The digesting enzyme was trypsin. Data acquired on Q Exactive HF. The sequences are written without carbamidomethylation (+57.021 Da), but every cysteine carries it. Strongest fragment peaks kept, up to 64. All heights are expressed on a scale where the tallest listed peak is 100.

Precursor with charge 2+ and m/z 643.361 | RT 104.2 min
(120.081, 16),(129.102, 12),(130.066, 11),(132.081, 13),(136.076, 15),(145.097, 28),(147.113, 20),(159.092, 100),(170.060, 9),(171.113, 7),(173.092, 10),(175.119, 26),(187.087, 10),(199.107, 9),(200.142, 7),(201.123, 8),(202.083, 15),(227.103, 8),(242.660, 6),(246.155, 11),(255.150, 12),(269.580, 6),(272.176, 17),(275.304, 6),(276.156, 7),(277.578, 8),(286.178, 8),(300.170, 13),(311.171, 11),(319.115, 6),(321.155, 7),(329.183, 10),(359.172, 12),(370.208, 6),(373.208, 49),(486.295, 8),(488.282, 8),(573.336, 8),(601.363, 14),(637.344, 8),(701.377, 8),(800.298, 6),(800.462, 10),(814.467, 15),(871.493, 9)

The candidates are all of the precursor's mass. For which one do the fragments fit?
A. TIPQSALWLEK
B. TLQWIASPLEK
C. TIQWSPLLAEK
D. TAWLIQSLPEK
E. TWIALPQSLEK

The answer is D. Matched fragment ions of the b and y series: 2 for A, 3 for B, 2 for C, 8 for D and 4 for E.

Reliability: 0.99
What each peak is:
- y1-H2O, 129.102
- a2, 145.097
- y1, 147.113
- imm(W), 159.092
- b2, 173.092
- internal PE-CO, 199.107
- internal SL, 201.123
- internal PE, 227.103
- internal WL-CO, 272.176
- y2, 276.156
- internal WL, 300.170
- internal IQS-H2O, 311.171
- internal IQS, 329.183
- b3, 359.172
- y3, 373.208
- y4, 486.295
- y6, 701.377
- y7, 814.467